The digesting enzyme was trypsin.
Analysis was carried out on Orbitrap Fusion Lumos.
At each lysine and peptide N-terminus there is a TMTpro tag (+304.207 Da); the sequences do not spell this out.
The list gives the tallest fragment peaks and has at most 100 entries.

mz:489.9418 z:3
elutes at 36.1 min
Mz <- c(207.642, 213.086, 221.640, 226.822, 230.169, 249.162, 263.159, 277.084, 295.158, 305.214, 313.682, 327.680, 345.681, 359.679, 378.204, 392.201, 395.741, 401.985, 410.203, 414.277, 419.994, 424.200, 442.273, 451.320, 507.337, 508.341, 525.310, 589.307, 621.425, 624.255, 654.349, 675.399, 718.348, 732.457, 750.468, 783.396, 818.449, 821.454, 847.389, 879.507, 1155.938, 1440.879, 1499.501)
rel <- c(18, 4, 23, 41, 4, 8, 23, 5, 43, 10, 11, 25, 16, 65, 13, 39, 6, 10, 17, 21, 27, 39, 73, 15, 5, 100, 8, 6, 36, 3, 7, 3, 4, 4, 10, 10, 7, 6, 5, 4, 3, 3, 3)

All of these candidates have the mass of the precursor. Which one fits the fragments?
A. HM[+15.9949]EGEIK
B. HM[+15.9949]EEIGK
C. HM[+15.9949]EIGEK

B.

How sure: high, 99%
Identified fragments: y2 508.341, b1 442.273, b3++ 359.679, b2++ 295.158, b4++ 424.200, y3 621.425, b1++ 221.640, a1 414.277, y1 451.320, whole tag 305.214, y4 750.468, b4-CH4SO 783.396, b2-CH4SO 525.310, b3-CH4SO 654.349, b2 589.307, int(M[+15.9949]E) 277.084, b4 847.389, y5 879.507, y4-H2O 732.457, b3 718.348